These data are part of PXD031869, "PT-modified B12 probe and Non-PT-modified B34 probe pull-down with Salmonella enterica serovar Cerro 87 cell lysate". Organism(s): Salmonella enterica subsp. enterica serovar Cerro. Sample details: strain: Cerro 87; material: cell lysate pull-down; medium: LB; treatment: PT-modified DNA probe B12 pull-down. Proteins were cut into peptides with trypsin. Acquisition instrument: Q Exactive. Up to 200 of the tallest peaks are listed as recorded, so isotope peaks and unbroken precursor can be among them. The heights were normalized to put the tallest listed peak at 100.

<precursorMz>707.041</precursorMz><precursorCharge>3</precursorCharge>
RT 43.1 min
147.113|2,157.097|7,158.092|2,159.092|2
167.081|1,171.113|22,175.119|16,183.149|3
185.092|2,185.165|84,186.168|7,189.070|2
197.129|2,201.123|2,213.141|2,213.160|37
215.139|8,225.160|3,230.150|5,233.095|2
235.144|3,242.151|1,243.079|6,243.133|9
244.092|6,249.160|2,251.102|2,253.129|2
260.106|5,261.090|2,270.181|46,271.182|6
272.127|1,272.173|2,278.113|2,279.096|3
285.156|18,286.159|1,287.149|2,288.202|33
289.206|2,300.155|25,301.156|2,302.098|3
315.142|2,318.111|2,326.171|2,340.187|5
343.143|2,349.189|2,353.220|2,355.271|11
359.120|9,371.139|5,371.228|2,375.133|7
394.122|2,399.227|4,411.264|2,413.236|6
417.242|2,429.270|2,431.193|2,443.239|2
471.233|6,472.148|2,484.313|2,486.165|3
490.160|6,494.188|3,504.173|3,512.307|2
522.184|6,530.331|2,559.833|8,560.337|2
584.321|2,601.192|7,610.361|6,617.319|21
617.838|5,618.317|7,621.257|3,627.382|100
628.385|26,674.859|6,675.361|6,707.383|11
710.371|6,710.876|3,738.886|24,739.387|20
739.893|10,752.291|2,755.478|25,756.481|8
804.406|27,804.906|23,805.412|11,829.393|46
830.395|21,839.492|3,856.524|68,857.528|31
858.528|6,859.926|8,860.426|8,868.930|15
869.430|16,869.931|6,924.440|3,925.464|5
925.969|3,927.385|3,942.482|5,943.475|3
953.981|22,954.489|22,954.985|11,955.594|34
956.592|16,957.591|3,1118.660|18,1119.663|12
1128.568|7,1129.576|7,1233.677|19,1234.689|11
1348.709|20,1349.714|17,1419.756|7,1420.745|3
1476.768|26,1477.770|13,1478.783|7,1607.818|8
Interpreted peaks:
- 627.38: y5
- 185.17: a2
- 856.52: y7
- 270.18: b3
- 213.16: b2
- 955.59: y8
- 288.20: y2
- 857.53: y7 iso1
- 804.41: y14(2+)
- 628.39: y5 iso1
- 1476.77: y13
- 300.16: int. GLE
- 755.48: y6
- 738.89: y13(2+)
- 804.91: y14(2+) iso1
- 171.11: int. GL
- 953.98: y17(2+)
- 954.49: y17(2+) iso1
- 617.32: y16(3+)
- 739.39: y13(2+) iso1
- 1348.71: y11
- 1233.68: y10
- 1118.66: y9
- 1349.71: y11 iso1
- 175.12: y1
- 956.59: y8 iso1
- 869.43: y15(2+) iso1
- 868.93: y15(2+)
- 1477.77: y13 iso1
- 1119.66: y9 iso1
- 1234.69: y10 iso1
- 954.99: y17(2+) iso2
- 805.41: y14(2+) iso2
- 739.89: y13(2+) iso2
- 243.13: int. LE
- 359.12: int. GADD
- 559.83: y9(2+)
- 860.43: y15-18(2+) iso1
- 859.93: y15-18(2+)
- 756.48: y6 iso1
- 215.14: int. LE-28
- 1607.82: y14
- 1478.78: y13 iso2
- 1419.76: y12
- 186.17: a2 iso1
- 157.10: int. VG
- 375.13: int. MGAD
- 271.18: b3 iso1
- 710.37: y12(2+)
- 869.93: y15(2+) iso2
- 610.36: y5-17
- 243.08: int. EM-18
- 244.09: int. GAD
- 674.86: y11(2+)
- 675.36: y11(2+) iso1
- 858.53: y7 iso2
- 260.11: int. MGA
- 340.19: int. PLE
- 230.15: int. TK
- 925.46: y16(2+)
- 710.88: y12(2+) iso1
- 957.59: y8 iso2
- 279.10: int. DY
- 925.97: y16(2+) iso1
- 839.49: y7-17
- 302.10: int. ADD
- 394.12: int. DDY
- 233.10: int. EM-28
- 431.19: int. GLEM
- 201.12: int. VT
- 301.16: int. GLE iso1
- 318.11: int. EMG
- 484.31: a5
- 251.10: int. DY-28
- 560.34: y9(2+) iso1
- 530.33: y4
- 289.21: y2 iso1
- 417.24: y3
- 512.31: b5
- 261.09: int. EM
- 158.09: y1-17
- 189.07: int. MG
Match: IVGLEMGADDYVTKPLELR, 99%
Modifications: none | Chemical formula: C94H155N23O30S | Monoisotopic mass: 2118.1031 Da | Intensity explained: 82% | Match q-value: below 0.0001 | Precursor neutral mass: 2118.101 Da